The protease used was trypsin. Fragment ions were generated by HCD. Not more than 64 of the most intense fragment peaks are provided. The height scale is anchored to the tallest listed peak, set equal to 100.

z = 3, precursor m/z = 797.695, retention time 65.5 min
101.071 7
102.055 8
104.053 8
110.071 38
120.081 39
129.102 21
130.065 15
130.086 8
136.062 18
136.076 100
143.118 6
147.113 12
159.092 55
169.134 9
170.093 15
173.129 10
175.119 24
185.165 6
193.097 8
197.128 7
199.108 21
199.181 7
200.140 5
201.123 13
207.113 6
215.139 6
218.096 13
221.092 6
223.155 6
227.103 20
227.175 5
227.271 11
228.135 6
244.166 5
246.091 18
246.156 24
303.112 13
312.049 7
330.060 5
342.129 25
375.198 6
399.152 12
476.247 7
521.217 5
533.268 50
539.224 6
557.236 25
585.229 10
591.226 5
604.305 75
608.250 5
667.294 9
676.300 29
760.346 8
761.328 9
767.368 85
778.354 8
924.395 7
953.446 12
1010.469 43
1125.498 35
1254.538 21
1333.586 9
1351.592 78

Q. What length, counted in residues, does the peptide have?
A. It has 22 residues.

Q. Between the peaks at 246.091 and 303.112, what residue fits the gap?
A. A gap of 57.021 fits glycine (G), residue mass 57.021.

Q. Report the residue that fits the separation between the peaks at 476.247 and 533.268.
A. Taking the difference yields 57.021, in agreement with glycine (G), residue mass 57.021.

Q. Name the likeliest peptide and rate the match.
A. NMGFASIGYVPEDGWYAGTEAR
ID confidence: 99%
Alternatives: none

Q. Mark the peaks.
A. 175.119: y1, 246.156: y2, 375.198: y3, 476.247: y4, 533.268: y5, 604.305: y6, 767.368: y7, 953.446: y8, 1010.469: y9, 1125.498: y10, 1254.538: y11, 1351.592: y12, 676.300: y12++, 246.091: b2, 303.112: b3, 521.217: b5, 608.250: b6, 778.354: b8, 1333.586: y12-H2O, 667.294: y12-H2O++, 591.226: b6-NH3, 760.346: b8-H2O, 761.328: b8-NH3, 924.395: b9-NH3, 218.096: a2, 169.134: internal-VP-CO, 173.129: internal-SI-CO, 193.097: internal-GY-CO, 197.128: internal-VP, 199.108: internal-PE-CO, 201.123: internal-SI, 221.092: internal-GY, 227.103: internal-PE, 342.129: internal-PED, 399.152: internal-PEDG, 585.229: internal-PEDGW, 102.055: imm. E, 104.053: imm. M, 120.081: imm. F, 136.076: imm. Y, 159.092: imm. W

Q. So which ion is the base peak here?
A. The peak at m/z 136.076 is imm. Y: the immonium ion of tyrosine.

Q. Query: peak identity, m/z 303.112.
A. mz=303.112; ion=b3; description=the first 3 residues (NMG), charge 1+

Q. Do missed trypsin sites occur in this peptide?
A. No, none.

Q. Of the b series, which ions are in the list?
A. b2, b3, b5, b6 and b8.